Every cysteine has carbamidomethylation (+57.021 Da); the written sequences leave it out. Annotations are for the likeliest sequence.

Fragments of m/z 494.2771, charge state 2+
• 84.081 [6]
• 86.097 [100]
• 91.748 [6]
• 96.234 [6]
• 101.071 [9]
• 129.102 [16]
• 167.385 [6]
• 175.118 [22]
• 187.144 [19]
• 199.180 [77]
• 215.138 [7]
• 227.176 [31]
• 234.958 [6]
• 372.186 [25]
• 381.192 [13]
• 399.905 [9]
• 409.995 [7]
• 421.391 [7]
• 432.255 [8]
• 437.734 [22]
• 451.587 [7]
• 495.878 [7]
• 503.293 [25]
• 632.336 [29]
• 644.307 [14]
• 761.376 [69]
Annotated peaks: y1 +R 175.118, y3 +KE 432.255, y4 +A 503.293, y5 +E 632.336, y6 +E 761.376, y6^2 381.192, y7^2 +L 437.734, b2 +LL 227.176, y6-H2O^2 372.186, a2 199.180, immonium K-NH3 84.081, immonium L/I 86.097
Shortlist:
1. LLEEAKER 0.99
Modifications: none; Formula: C42H74N12O15; Theoretical neutral mass: 986.5397 Da; Error: -0.0 ppm; Share of listed intensity explained: 77%; Order not shown by the fragments: K6-E7

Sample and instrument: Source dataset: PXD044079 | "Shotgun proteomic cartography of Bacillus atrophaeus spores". Sample source (organism): Bacillus atrophaeus ATCC 9372. Spore proteins briefly migrated on SDS-PAGE, excised as a single band, trypsin digested, and analysed by LC-MS/MS on a Q Exactive HF. Conditions of this sample: strain: ATCC 9372; material: spores; extract: SDS-PAGE single band, trypsin digest. Peptides were generated by digestion with trypsin. What were the spectra measured on? Q Exactive HF.